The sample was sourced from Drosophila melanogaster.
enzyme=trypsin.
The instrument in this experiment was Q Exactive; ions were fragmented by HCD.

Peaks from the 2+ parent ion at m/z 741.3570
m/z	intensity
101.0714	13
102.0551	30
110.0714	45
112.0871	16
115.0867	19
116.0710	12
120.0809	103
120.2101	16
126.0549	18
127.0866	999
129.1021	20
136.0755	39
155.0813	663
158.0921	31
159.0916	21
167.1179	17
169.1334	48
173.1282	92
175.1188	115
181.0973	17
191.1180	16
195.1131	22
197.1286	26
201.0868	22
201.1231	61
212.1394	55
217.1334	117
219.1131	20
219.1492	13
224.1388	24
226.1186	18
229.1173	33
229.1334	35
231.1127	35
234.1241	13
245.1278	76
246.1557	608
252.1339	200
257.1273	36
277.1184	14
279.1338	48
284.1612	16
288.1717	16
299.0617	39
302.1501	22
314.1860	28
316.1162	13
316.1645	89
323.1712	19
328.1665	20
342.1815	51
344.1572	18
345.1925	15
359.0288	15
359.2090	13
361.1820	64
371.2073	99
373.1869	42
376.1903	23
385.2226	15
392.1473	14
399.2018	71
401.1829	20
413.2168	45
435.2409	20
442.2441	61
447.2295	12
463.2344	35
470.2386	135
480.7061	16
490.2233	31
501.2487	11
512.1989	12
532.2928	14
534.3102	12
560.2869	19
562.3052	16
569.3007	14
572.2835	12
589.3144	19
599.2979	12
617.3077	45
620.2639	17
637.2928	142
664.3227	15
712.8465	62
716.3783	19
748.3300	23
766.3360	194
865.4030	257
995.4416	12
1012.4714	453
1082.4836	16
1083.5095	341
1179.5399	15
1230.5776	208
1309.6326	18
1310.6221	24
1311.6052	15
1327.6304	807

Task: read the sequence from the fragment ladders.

Precursor: m/z 741.3570; charge: 2+; neutral mass: 1480.699 Da.

The y ladder begins at 19.018 (water plus a proton) and is read from the C-terminus:
y1 175.1188: +156.1010 = R
y2 246.1557: +71.0369 = A
y3 361.1820: +115.0263 = D
y4 490.2233: +129.0413 = E
y5 637.2928: +147.0695 = F
y6 766.3360: +129.0432 = E
y7 865.4030: +99.0670 = V
y8 1012.4714: +147.0684 = F
y9 1083.5095: +71.0381 = A
y10 1230.5776: +147.0681 = F
y11 1327.6304: +97.0528 = P
Last y -> MH+ (whole peptide): 154.08 = a gap that fits G + P (order open)

In the b series, reading runs from the N-terminus and begins at a proton (1.007):
b2 155.0813: +154.0740 = a gap that fits G + P (order open)
b3 252.1339: +97.0526 = P
b4 399.2018: +147.0679 = F
b5 470.2386: +71.0368 = A
b6 617.3077: +147.0691 = F
b7 716.3783: +99.0706 = V

Combined: [154.0740]PFAFVEFEDAR. These steps give only the mass of each gap.

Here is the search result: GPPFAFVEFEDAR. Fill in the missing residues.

Gap 154.0740 -> GP (154.074)
Calculated mass 1480.699 Da; observed 1480.699 Da.

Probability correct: 99%
Matched peaks:
175.1188,y1
246.1557,y2
361.1820,y3
490.2233,y4
637.2928,y5
766.3360,y6
865.4030,y7
1012.4714,y8
1083.5095,y9
1230.5776,y10
1327.6304,y11
664.3227,y11^2+
712.8465,y12^2+
155.0813,b2
252.1339,b3
399.2018,b4
470.2386,b5
617.3077,b6
716.3783,b7
158.0921,y1-17
344.1572,y3-17
620.2639,y5-17
748.3300,y6-18
995.4416,y8-17
234.1241,b3-18
599.2979,b6-18
127.0866,a2
224.1388,a3
371.2073,a4
442.2441,a5
589.3144,a6
167.1179,int(PP-28)
191.1180,int(FA-28)
195.1131,int(PP)
201.1231,int(VE-28)
217.1334,int(PF-28)
219.1131,int(FA)
229.1173,int(VE)
245.1278,int(PF)
277.1184,int(EF)
316.1162,int(EDA)
316.1645,int(PFA)
342.1815,int(PPF)
392.1473,int(FED)
413.2168,int(PPFA)
463.2344,int(PFAF)
560.2869,int(PPFAF)
562.3052,int(PFAFV)
102.0551,imm E
112.0871,imm R-17
120.0809,imm F